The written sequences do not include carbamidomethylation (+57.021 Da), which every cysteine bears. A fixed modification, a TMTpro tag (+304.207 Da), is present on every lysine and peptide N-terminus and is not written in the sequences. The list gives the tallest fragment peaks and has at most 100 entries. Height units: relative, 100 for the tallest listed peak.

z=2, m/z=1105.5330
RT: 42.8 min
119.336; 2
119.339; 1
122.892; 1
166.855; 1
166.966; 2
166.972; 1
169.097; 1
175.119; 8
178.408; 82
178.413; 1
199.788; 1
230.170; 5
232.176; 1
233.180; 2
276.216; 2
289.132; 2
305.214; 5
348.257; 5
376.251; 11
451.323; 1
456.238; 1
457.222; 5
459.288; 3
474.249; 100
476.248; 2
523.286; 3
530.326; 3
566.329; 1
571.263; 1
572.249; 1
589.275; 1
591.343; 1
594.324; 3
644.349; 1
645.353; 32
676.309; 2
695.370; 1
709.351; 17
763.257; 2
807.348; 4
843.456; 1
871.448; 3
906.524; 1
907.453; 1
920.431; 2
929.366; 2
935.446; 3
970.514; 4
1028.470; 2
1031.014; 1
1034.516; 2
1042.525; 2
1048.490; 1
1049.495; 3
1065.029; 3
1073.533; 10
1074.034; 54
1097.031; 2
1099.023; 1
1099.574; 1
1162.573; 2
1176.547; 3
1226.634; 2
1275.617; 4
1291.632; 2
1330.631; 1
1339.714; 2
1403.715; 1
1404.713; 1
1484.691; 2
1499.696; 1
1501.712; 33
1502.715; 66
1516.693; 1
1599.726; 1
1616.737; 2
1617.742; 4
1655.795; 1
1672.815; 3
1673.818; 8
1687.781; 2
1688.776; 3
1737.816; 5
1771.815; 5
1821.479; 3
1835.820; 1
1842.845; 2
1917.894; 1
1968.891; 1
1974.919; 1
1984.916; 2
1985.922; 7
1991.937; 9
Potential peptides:
  AM[Oxidation]ADPEVQQIMSDPAMR (0.99)
PTMs: oxidation on M2
Chemical formula: C85[13C]7H153N23[15N]2O31S3
Bond coverage: 13 of 16
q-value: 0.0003
From protein: Stress-induced-phosphoprotein 1 (STIP1, P31948)
Residues: 489-505
Protein's organism: Homo sapiens
Observed mass: 2209.051 Da
Peaks accounted for:
* 175.119 = y1 +R
* 474.249 = y4 +PAM
* 589.275 = y5 +D
* 676.309 = y6 +S
* 807.348 = y7 +M
* 920.431 = y8 +I
* 1048.490 = y9 +Q
* 1176.547 = y10 +Q
* 1275.617 = y11 +V
* 1501.712 = y13 +PE
* 1616.737 = y14 +D
* 1687.781 = y15 +A
* 376.251 = b1 +A
* 523.286 = b2 +M[Oxidation]
* 594.324 = b3 +A
* 709.351 = b4 +D
* 935.446 = b6 +PE
* 1034.516 = b7 +V
* 1162.573 = b8 +Q
* 1403.715 = b10 +QI
* 289.132 = y2-NH3
* 456.238 = y4-H2O
* 457.222 = y4-NH3
* 571.263 = y5-H2O
* 572.249 = y5-NH3
* 1484.691 = y13-NH3
* 1599.726 = y14-NH3
* 459.288 = b2-CH4SO
* 530.326 = b3-CH4SO
* 645.353 = b4-CH4SO
* 871.448 = b6-CH4SO
* 970.514 = b7-CH4SO
* 1226.634 = b9-CH4SO
* 1339.714 = b10-CH4SO
* 1672.815 = b13-CH4SO
* 348.257 = a1
* 566.329 = a3
* 907.453 = a6
* 1073.533 = precursor-CH4SO^2
* 695.370 = int(PEVQQI)
* 305.214 = tag ion
* 1404.713 = b10 13C
* 1688.776 = y15 13C

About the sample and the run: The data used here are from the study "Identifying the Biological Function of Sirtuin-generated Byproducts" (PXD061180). The material is from Homo sapiens. Experimental condition: strain: HCT116; material: cell lysate; extract: soluble fraction after 48-58 °C heat gradient; multiplexed treatments: water control, O-acetyl-ADP-ribose, ADP-ribose, nicotinamide, NAD, AMP (1 mM each). Protease used: trypsin. Fragment spectra were generated by HCD and measured on Orbitrap Fusion Lumos.